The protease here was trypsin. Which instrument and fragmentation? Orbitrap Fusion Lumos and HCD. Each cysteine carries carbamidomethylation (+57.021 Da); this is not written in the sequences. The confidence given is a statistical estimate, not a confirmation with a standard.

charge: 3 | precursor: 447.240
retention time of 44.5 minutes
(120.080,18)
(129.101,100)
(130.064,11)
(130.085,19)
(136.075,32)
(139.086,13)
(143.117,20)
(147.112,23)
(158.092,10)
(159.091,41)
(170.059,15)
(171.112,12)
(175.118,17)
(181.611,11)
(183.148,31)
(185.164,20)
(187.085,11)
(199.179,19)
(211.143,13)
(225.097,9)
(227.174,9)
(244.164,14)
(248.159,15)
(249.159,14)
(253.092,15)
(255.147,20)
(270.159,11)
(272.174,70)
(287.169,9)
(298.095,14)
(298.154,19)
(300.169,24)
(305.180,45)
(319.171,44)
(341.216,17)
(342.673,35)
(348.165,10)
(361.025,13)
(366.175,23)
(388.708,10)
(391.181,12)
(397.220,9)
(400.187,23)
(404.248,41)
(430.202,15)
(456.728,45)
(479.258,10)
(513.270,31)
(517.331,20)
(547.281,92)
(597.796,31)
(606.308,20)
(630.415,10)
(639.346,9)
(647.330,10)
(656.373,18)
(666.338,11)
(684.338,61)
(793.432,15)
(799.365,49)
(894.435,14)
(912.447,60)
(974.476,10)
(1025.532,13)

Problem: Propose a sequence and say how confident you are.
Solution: KWILDHVEGSR
ID confidence: high, 99%

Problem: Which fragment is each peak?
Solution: 547.281 = y5, 272.174 = internal-WI-CO, 684.338 = y6, 912.447 = y8, 799.365 = y7, 456.728 = y8++, 319.171 = y3, 159.091 = imm(W), 342.673 = y6++, 597.796 = y10-NH3++, 513.270 = y9++, 300.169 = internal-WI, 400.187 = y7++, 366.175 = internal-LDH, 606.308 = y10++, 199.179 = internal-IL-CO, 298.154 = b2-NH3, 656.373 = b5, 175.118 = y1, 430.202 = y4-H2O, 793.432 = b6, 253.092 = internal-DH, 894.435 = y8-H2O, 1025.532 = y9, 391.181 = y7-H2O++, 388.708 = b6-NH3++, 158.092 = b2++, 479.258 = internal-ILDH, 397.220 = b6++, 639.346 = b5-NH3, 225.097 = internal-DH-CO, 227.174 = internal-IL

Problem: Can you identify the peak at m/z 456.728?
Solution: That's y8++ at m/z 456.728, in other words the last 8 residues (LDHVEGSR), charge 2+.

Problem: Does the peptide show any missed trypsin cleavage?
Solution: 1, C-terminal to K1.

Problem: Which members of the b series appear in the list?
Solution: b2, b5 and b6.